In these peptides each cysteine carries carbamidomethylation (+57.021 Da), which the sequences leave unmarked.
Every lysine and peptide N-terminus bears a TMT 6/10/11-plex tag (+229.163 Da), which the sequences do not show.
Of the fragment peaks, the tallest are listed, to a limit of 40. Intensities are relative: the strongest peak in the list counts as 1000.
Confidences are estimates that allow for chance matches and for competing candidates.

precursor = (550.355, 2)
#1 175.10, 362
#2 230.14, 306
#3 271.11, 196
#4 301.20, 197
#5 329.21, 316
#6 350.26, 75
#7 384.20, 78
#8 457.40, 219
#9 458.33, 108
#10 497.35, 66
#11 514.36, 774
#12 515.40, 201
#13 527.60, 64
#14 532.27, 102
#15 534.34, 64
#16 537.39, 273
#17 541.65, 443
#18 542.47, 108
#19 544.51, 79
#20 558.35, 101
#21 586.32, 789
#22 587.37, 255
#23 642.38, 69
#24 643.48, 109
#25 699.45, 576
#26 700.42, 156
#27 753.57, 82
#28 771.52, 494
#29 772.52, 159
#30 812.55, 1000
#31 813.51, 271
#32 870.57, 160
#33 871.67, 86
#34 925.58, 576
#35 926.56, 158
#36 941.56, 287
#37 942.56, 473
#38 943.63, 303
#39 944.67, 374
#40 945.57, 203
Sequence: VQELLLR (confidence 0.99)
Modified residues: only the fixed ones
Molecular formula: C47[13C]4H91N12[15N]O13
Monoisotopic mass: 1098.6964 Da
Intensity explained: 70%
Bonds covered: 6 of 6
Source protein: Sterile alpha motif domain-containing protein 9 (SAMD9, Q5K651)
Position in protein: 1523-1529
Interpreted peaks:
175.10  y1
271.11  y2-NH3
301.20  a1
329.21  b1
384.20  y3-NH3
457.40  b2
497.35  y4-NH3
514.36  y4
515.40  y4 13C
541.65  precursor-H2O++
558.35  a3
586.32  b3
587.37  b3 13C
643.48  y5
699.45  b4
700.42  b4 13C
771.52  y6
772.52  y6 13C
812.55  b5
813.51  b5 13C
925.58  b6
926.56  b6 13C

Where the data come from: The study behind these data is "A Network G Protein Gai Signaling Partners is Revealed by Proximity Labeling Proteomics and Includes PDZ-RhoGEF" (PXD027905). Material from Homo sapiens was analysed. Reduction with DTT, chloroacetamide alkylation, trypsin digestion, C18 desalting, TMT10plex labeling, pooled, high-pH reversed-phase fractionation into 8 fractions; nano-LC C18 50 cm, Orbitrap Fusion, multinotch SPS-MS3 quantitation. Digest: trypsin. The mass spectrometer used was Orbitrap Fusion, with CID as the fragmentation method. Fragment m/z values are accurate only to about 0.5.